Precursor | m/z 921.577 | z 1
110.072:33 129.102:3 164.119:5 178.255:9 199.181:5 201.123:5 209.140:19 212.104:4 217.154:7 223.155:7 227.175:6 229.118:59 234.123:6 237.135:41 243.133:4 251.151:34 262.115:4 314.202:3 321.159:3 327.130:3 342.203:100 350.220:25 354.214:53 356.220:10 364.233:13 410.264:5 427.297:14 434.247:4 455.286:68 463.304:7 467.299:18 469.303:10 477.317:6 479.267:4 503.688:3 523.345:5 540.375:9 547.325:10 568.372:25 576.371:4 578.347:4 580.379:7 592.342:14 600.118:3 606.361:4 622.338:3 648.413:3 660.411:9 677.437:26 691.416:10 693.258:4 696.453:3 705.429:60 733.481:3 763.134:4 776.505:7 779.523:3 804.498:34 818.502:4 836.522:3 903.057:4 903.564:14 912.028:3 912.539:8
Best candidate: VEIILHVV [firm, 99%]
PTMs: none; Bonds covered: 6 of 7; Taxon: Homo sapiens; Precursor neutral mass: 920.570 Da; Order taken from the database: V1-E2
Identified fragments:
110.072 33 imm. H
129.102 3 unassigned
164.119 5 unassigned
178.255 9 unassigned
199.181 5 II-CO internal
201.123 5 a2
209.140 19 HV-CO internal
212.104 4 unassigned
217.154 7 y2
223.155 7 LH-CO internal
227.175 6 II internal
229.118 59 b2
234.123 6 unassigned
237.135 41 HV internal
243.133 4 EI internal
251.151 34 LH internal
262.115 4 unassigned
314.202 3 unassigned
321.159 3 unassigned
327.130 3 unassigned
342.203 100 b3
350.220 25 LHV internal
354.214 53 y3
356.220 10 EII internal
364.233 13 ILH internal
410.264 5 unassigned
427.297 14 unassigned
434.247 4 unassigned
455.286 68 b4
463.304 7 ILHV internal
467.299 18 y4
469.303 10 EIIL internal
477.317 6 IILH internal
479.267 4 unassigned
503.688 3 unassigned
523.345 5 unassigned
540.375 9 a5
547.325 10 unassigned
568.372 25 b5
576.371 4 unassigned
578.347 4 unassigned
580.379 7 y5
592.342 14 unassigned
600.118 3 unassigned
606.361 4 unassigned
622.338 3 unassigned
648.413 3 unassigned
660.411 9 unassigned
677.437 26 a6
691.416 10 unassigned
693.258 4 unassigned
696.453 3 unassigned
705.429 60 b6
733.481 3 unassigned
763.134 4 unassigned
776.505 7 a7
779.523 3 unassigned
804.498 34 b7
818.502 4 unassigned
836.522 3 unassigned
903.057 4 unassigned
903.564 14 prec-H2O
912.028 3 unassigned
912.539 8 unassigned

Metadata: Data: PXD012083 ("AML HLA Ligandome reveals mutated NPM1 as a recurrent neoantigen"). Biological source: Homo sapiens. Sample details: clinical group: acute myeloid leukemia; extract: HLA-bound peptides (immunoprecipitation). The samples were not digested with a protease. Precursors were fragmented using HCD.